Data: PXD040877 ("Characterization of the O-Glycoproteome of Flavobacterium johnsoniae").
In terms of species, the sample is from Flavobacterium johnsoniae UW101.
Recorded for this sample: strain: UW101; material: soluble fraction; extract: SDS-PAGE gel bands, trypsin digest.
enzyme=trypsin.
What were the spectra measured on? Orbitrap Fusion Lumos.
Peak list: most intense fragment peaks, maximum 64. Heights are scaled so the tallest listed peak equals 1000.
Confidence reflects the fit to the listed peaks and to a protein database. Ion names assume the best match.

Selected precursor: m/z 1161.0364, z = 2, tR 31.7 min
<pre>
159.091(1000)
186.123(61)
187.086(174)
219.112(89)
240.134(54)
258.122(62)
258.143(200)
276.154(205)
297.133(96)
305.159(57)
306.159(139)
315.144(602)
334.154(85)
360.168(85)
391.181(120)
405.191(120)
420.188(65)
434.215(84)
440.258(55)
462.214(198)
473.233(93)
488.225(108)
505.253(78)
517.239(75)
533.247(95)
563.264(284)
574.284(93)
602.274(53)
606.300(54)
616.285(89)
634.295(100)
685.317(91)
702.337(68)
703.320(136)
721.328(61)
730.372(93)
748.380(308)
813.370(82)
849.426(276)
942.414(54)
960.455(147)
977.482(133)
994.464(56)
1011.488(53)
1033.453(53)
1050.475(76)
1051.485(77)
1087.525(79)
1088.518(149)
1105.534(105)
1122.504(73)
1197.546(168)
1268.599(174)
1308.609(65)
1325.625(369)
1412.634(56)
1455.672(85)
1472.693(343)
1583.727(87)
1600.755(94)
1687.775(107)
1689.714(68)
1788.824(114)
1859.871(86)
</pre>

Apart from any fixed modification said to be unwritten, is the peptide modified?
Yes, namely carbamidomethylation on K15.

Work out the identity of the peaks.
276.154 y2+ | 391.181 y3+ | 563.264 y5+ | 748.380 y6+ | 849.426 y7+ | 977.482 y8+ | 1105.534 y9+ | 1268.599 y10+ | 1325.625 y11+ | 1472.693 y12+ | 1600.755 y13+ | 1687.775 y14+ | 1788.824 y15+ | 315.144 b3+ | 462.214 b4+ | 533.247 b5+ | 634.295 b6+ | 721.328 b7+ | 1859.871 b16+ | 258.143 y2-H2O+ | 730.372 y6-H2O+ | 960.455 y8-NH3+ | 1087.525 y9-H2O+ | 1088.518 y9-NH3+ | 1308.609 y11-NH3+ | 1455.672 y12-NH3+ | 1583.727 y13-NH3+ | 297.133 b3-H2O+ | 616.285 b6-H2O+ | 703.320 b7-H2O+ | 434.215 a4+ | 505.253 a5+ | 606.300 a6+ | 219.112 internal FA | 258.122 internal AW | 306.159 internal WF-CO | 334.154 internal WF | 405.191 internal AWF | 420.188 internal YQQ | 473.233 internal K[Carbamidomethyl]TAD | 159.091 imm. W

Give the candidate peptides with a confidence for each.
GAWFATSQFGYQQTK[Carbamidomethyl]TADEK
Probability correct: 0.90

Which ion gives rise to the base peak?
m/z 159.091 is assigned as imm. W, that is, the immonium ion of tryptophan.

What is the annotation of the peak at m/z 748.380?
m/z 748.380 represents y6+, namely the last 6 residues (KTADEK), charge 1+.